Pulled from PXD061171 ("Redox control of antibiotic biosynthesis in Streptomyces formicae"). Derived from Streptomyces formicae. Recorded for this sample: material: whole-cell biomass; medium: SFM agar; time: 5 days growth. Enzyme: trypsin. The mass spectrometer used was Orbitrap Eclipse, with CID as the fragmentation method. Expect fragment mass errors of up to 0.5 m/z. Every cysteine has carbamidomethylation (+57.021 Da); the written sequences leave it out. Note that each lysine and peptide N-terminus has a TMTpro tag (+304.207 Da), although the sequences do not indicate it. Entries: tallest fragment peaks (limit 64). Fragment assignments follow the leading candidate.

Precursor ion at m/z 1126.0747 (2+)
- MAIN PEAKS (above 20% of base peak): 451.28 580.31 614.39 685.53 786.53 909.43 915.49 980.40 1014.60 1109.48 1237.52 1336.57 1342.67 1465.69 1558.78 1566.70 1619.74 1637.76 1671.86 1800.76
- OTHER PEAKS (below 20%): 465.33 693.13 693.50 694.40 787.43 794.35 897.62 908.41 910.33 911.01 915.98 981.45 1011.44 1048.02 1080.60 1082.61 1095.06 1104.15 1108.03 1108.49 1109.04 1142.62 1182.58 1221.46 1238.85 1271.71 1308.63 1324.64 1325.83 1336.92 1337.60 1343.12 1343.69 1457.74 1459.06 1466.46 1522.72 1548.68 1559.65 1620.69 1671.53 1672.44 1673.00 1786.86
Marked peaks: 451.28 is y1; 614.39 is y2; 685.53 is y3; 786.53 is y4; 915.49 is y5; 1014.60 is y6; 1142.62 is y7; 1271.71 is y8; 1342.67 is y9; 1457.74 is y10; 1558.78 is y11; 1671.86 is y12; 1786.86 is y13; 465.33 is b1; 580.31 is b2; 693.50 is b3; 794.35 is b4; 909.43 is b5; 980.40 is b6; 1109.48 is b7; 1237.52 is b8; 1336.57 is b9; 1465.69 is b10; 1566.70 is b11; 1637.76 is b12; 1800.76 is b13; 1324.64 is y9-H2O; 1548.68 is b11-H2O; 1619.74 is b12-H2O; 1308.63 is a9; 694.40 is b3 13C; 787.43 is y4 13C; 910.33 is b5 13C; 981.45 is b6 13C; 1325.83 is y9-H2O 13C; 1559.65 is y11 13C
Top candidate: CDITDAEQVETAYK
Probability: 99%
Chemical formula: C84[13C]14H157N19[15N]4O34S
Calculated mass: 2250.1335 Da
Precursor error: +0.6 ppm
Bond coverage: 13 of 13
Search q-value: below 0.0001
Measured neutral mass: 2250.135 Da
Order not shown by the fragments: none